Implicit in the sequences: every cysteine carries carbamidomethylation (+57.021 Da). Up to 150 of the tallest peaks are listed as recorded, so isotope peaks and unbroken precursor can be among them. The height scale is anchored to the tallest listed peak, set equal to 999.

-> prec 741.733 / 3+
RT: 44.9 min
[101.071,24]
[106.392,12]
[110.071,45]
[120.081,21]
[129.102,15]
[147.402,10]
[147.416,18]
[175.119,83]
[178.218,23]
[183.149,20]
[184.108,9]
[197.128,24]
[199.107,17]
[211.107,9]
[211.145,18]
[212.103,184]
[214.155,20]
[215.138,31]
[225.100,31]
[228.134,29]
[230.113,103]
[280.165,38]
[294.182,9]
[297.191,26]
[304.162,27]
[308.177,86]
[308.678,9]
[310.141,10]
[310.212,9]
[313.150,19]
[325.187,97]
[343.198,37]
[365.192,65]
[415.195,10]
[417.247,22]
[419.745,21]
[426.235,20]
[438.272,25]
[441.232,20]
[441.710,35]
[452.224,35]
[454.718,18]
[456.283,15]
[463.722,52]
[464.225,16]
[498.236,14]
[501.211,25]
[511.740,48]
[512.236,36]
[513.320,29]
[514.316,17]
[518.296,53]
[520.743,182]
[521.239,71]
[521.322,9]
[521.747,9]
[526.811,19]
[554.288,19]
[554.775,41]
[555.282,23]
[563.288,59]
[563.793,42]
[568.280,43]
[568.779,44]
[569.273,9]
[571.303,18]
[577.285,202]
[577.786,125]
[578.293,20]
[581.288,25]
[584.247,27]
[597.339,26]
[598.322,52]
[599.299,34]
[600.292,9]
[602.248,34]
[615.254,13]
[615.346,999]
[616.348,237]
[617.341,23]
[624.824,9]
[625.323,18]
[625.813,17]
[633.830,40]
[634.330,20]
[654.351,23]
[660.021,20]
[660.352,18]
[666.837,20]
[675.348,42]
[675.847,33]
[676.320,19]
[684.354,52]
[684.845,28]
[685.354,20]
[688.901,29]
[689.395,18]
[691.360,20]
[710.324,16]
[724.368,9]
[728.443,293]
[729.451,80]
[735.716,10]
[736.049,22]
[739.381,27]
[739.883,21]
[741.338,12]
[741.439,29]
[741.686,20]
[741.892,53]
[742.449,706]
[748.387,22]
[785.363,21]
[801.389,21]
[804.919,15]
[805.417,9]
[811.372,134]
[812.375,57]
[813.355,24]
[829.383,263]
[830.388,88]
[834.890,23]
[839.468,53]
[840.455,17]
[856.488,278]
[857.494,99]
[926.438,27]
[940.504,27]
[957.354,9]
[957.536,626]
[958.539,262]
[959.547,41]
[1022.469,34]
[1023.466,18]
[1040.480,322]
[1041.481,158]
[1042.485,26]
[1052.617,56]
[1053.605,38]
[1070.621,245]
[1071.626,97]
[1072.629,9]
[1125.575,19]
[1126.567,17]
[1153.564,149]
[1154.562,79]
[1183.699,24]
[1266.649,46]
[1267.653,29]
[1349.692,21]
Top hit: VQHSFETPNILTQLPTIER
Conf.: 0.99
Runners-up: none
Modified residues: none
Elemental formula: C99H159N27O31
Intensity explained: 78%
Bond coverage: 16 of 18
Order not shown by the fragments: V1-Q2, E6-T7
Annotation: 615.346 y5, 957.536 y8, 1040.480 b9, 856.488 y7, 829.383 b7, 958.539 y8 iso1, 1070.621 y9, 616.348 y5 iso1, 577.285 b10^2+, 212.103 int. PN, 520.743 b9^2+, 1041.481 b9 iso1, 1153.564 b10, 811.372 b7-H2O, 577.786 b10^2+ iso1, 230.113 int. TQ, 857.494 y7 iso1, 1071.626 y9 iso1, 325.187 int. PNI, 830.388 b7 iso1, 308.177 y5^2+, 175.119 y1, 1154.562 b10 iso1, 521.239 b9^2+ iso1, 365.192 b3, 812.375 b7-H2O iso1, 1052.617 y9-H2O, 839.468 y7-NH3, 518.296 y4, 463.722 b8^2+, 684.354 b12^2+, 598.322 y5-NH3, 511.740 b9-H2O^2+, 1266.649 b11, 110.071 imm H, 568.779 b10-H2O^2+ iso1, 568.280 b10-H2O^2+, 675.348 b12-H2O^2+, 959.547 y8 iso2, 633.830 b11^2+, 1053.605 y9-H2O iso1, 343.198 int. LTQ, 512.236 b9-H2O^2+ iso1, 452.224 b4, 1022.469 b9-H2O, 599.299 b5, 675.847 b12-H2O^2+ iso1, 215.138 int. LT, 225.100 int. HS, 688.901 y12-H2O^2+, 228.134 b2, 1267.653 b11 iso1, 684.845 b12^2+ iso1, 940.504 y8-NH3, 304.162 y2, 926.438 b8, 739.381 b13-H2O^2+, 597.339 y5-H2O, 1042.485 b9 iso2, 581.288 b5-H2O, 501.211 int. HSFE, 438.272 int. PNIL, 1183.699 y10, 101.071 imm Q, 197.128 int. LT-H2O, 617.341 y5 iso2, 748.387 b13^2+, 736.049 precursor-NH3^3+, 417.247 y3, 801.389 a7, 1349.692 b12-H2O, 739.883 b13-H2O^2+ iso1, 120.081 imm F, 419.745 y7-H2O^2+, 578.293 b10^2+ iso2, 426.235 int. TPNI, 441.232 int. PTIE, 685.354 b12^2+ iso2, 634.330 b11^2+ iso1, 183.149 int. LP-CO, 313.150 int. TPN, 1125.575 a10, 526.811 y9-H2O^2+, 1023.466 b9-H2O iso1, 454.718 b8-H2O^2+, 571.303 a5, 689.395 y12-H2O^2+ iso1, 211.145 int. LP, 1126.567 a10 iso1, 199.107 int. TP, 464.225 b8^2+ iso1, 710.324 b6-H2O, 456.283 int. ILTQ, 804.919 b14^2+, 415.195 b7^2+, 308.678 y5^2+ iso1, 569.273 b10-H2O^2+ iso2, 521.747 b9^2+ iso2, 211.107 b2-NH3, 624.824 b11-H2O^2+, 184.108 int. PN-CO, 1072.629 y9 iso2, 600.292 b5 iso1, 805.417 b14^2+ iso1

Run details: Sample conditions: run type: standard; material: synthetic tryptic peptide pool. Spectra were acquired by HCD fragmentation; the instrument was Orbitrap Fusion ETD. These are synthetic peptides, not a digest.